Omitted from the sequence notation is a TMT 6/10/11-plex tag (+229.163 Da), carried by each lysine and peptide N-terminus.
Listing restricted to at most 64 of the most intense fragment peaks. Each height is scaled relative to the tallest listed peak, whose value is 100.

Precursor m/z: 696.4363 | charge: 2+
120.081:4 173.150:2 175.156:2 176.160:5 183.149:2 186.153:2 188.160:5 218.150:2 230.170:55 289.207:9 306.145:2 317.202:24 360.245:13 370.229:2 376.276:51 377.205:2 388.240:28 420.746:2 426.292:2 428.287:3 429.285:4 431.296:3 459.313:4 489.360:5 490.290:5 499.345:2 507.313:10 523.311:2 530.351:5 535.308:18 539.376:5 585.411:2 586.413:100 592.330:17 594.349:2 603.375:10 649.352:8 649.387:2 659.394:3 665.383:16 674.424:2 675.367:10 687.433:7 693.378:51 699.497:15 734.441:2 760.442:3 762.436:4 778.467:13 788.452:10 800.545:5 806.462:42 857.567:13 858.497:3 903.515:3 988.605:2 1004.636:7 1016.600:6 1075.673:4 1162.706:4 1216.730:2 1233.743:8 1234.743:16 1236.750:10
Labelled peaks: 376.276 = y(1), 489.360 = y(2), 586.413 = y(3), 699.497 = y(4), 800.545 = y(5), 857.567 = y(6), 429.285 = y(6) 2+, 1004.636 = y(7), 1075.673 = y(8), 317.202 = b(1), 388.240 = b(2), 535.308 = b(3), 592.330 = b(4), 693.378 = b(5), 806.462 = b(6), 903.515 = b(7), 1016.600 = b(8), 370.229 = b(2)-H2O, 675.367 = b(5)-H2O, 788.452 = b(6)-H2O, 289.207 = a(1), 360.245 = a(2), 507.313 = a(3), 665.383 = a(5), 778.467 = a(6), 988.605 = a(8), 687.433 = precursor-H2O 2+, 306.145 = internal FGT, 120.081 = F immonium, 230.170 = tag ion
Putative peptide: SAFGTLPIK
Confidence in the match: 0.99
Mods: only the fixed ones | Elemental formula: C60[13C]8H112N12[15N]2O16 | Cleavages seen: 8 of 8 | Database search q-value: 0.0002

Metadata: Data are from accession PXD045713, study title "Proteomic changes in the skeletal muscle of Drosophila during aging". The biological source of the sample is Drosophila melanogaster. Experimental condition: run type: fraction series; strain: w1118; material: thorax (skeletal muscle), male; mixed conditions: age 1 week and 8 weeks; fraction: 10. Enzymatic digestion was performed using trypsin. Fragment spectra were generated by HCD and measured on Orbitrap Fusion.